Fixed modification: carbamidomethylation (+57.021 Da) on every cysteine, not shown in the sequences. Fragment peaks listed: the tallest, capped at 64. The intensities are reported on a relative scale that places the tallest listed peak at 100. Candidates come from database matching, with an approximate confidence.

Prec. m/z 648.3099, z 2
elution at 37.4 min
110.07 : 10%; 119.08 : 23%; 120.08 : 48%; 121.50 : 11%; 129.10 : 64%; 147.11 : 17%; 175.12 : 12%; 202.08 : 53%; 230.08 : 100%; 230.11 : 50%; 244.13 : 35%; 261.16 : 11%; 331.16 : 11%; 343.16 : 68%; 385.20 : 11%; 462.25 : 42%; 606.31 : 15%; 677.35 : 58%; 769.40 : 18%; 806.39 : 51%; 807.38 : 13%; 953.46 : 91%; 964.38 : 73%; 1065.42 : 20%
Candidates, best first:
1) NDLFEASDKEK	99%
Calculated mass: 1294.6041 Da | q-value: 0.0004 | From protein: Uncharacterized protein (LOC101262843, A0A3Q7I1G1) | Taxon: Solanum lycopersicum
Peak identities: y1 (147.11) | y5 (606.31) | y6 (677.35) | y7 (806.39) | y8 (953.46) | b2 (230.08) | b3 (343.16) | y1-H2O (129.10) | a2 (202.08) | internal DK (244.13) | internal LF (261.16) | internal SDK (331.16) | imm. F (120.08)

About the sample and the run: Organism(s): Solanum lycopersicum. The sample: strain: Micro-Tom; material: stamens from 10 mm floral buds. The proteins were cleaved with trypsin. Measured on Q Exactive.